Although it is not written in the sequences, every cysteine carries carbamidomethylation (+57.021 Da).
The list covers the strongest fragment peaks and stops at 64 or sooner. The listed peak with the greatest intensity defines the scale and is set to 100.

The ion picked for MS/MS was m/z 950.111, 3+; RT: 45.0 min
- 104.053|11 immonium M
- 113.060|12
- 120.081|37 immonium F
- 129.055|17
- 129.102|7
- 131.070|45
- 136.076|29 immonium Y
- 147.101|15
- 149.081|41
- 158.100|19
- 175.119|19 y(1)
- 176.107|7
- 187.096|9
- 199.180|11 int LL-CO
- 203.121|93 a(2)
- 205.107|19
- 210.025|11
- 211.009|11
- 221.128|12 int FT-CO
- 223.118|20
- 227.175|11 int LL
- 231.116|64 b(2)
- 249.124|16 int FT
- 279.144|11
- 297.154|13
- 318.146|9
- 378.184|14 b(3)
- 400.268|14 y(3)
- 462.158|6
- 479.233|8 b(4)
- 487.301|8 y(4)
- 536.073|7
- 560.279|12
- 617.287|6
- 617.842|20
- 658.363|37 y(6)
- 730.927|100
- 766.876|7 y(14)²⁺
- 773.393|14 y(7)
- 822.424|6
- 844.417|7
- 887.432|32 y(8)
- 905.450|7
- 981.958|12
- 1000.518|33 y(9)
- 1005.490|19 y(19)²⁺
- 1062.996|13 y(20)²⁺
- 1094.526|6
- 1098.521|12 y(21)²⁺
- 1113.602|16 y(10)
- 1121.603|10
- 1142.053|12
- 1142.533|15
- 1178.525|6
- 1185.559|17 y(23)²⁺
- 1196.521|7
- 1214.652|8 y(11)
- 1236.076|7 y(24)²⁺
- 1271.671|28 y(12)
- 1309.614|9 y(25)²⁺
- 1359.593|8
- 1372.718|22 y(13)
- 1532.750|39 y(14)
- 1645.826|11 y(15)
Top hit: MVFTSSADGGSYICTGTLLNN(deam)GNSPKR
How sure: very high, 99%
Formula: C119H190N34O43S2
Explained intensity: 57%
Bonds covered: 19 of 26
Measured neutral mass: 2847.311 Da
Stretches of unproven order: M1-V2, G9-Y12, G22-N23, P25-K26

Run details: Proteolysis was carried out with trypsin. The peptide ions were fragmented by HCD; the mass spectrometer was Q Exactive.